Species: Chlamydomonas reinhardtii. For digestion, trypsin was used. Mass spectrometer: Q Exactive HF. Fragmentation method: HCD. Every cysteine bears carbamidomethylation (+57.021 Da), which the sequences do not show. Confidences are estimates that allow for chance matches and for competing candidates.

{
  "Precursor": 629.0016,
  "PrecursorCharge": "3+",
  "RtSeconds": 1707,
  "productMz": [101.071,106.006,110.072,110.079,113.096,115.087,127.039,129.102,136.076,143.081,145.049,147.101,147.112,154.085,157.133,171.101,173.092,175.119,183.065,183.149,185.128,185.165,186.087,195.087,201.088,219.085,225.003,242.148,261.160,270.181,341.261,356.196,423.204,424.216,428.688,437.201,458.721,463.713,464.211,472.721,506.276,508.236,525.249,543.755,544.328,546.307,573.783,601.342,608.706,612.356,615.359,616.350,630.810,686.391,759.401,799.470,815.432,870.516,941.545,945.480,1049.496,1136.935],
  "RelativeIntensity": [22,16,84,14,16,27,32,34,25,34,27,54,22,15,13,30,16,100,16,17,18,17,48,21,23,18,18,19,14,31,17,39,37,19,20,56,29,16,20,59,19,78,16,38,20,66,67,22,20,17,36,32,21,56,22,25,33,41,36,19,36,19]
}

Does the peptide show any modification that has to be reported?
No modification to report.

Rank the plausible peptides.
1) AAQQHEAHAAALAALQQR (99%)

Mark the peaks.
  175.12 y1
  110.07 imm. H
  508.24 b10 2+
  472.72 b9 2+
  437.20 b8 2+
  686.39 y6
  870.52 y8
  543.76 b11 2+
  941.55 y9
  615.36 y5
  143.08 b2
  115.09 a2
  799.47 y7
  101.07 imm. Q
  544.33 y4
  428.69 b8-NH3 2+
  464.21 b9-NH3 2+
  463.71 b9-H2O 2+

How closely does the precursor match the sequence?
Compared with the calculated m/z (628.9978), the error amounts to +6.1 ppm.

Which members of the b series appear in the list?
b2, b8, b9, b10 and b11.